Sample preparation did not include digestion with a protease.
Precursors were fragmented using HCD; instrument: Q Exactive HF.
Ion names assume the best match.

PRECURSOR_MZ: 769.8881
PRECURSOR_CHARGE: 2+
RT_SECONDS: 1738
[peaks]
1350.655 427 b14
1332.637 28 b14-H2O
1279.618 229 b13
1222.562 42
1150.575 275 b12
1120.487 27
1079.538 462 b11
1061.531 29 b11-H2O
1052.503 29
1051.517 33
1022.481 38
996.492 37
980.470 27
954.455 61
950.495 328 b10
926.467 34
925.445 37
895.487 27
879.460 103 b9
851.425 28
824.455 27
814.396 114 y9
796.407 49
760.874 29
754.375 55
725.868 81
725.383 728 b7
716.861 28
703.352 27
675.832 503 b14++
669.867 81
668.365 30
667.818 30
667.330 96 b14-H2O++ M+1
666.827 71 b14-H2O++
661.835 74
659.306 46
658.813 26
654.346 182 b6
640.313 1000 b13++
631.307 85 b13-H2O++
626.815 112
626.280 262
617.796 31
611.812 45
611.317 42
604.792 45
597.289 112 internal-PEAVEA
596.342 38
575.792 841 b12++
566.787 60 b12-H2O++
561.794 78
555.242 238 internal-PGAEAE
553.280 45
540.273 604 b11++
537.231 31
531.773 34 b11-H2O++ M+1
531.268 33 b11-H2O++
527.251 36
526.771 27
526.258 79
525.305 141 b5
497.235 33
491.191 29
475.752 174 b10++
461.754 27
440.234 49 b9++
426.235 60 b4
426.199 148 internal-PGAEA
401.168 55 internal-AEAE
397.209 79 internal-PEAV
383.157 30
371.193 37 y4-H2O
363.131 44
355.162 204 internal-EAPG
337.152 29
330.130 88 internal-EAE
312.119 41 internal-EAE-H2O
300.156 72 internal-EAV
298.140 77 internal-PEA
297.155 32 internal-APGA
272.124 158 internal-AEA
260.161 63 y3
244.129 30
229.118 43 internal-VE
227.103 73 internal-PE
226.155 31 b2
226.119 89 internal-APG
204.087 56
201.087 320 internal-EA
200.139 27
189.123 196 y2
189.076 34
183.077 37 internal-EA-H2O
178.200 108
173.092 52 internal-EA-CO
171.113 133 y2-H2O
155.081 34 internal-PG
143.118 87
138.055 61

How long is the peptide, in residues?
The peptide has 16 residues.

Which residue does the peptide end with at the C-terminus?
Alanine [A].

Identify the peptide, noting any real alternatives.
KPEAVEAPGAEAEAVA
Certainty: 0.99

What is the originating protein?
MBD domain-containing protein (LOC112291432, A0A2K1JGL7), residues 291 to 306; it is shared, with other genes numbering 2.

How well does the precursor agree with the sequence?
Calculation gives m/z 769.8885, hence an error of -0.5 ppm.

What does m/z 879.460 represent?
mz=879.460; ion=b9; description=the first 9 residues (KPEAVEAPG), charge 1+

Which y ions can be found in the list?
y2, y3 and y9.